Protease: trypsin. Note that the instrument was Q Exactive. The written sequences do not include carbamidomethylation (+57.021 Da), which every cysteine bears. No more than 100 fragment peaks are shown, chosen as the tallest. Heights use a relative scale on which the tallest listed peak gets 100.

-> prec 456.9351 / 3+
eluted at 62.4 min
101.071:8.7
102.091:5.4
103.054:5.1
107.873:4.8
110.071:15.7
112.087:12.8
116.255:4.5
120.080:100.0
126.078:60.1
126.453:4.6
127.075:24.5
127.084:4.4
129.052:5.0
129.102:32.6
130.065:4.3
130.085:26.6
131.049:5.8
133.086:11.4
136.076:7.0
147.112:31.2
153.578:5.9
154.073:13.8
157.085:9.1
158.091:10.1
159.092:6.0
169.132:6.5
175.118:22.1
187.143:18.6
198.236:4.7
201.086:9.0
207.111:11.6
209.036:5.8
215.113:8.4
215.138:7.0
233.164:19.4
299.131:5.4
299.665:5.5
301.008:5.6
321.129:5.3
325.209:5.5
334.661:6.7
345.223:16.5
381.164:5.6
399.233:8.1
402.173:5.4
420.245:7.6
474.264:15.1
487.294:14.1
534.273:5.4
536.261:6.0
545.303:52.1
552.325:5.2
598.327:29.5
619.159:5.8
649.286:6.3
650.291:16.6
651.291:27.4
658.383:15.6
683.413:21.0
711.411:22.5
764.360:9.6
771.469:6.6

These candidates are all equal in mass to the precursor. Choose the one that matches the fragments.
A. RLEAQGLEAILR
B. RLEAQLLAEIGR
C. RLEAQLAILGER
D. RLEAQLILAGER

B fits best. b and y ions that find a matching peak: 5 for A, 10 for B, 8 for C and 8 for D.

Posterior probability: 0.99
Marked peaks: 101.071 imm(Q); 112.087 imm(R-NH3); 127.084 b2-NH3 2+; 158.091 y1-NH3; 175.118 y1; 215.113 y2-NH3; 299.665 b5 2+; 345.223 y3; 399.233 b3; 474.264 y4; 545.303 y5; 598.327 b5; 658.383 y6; 683.413 a6; 711.411 b6; 771.469 y7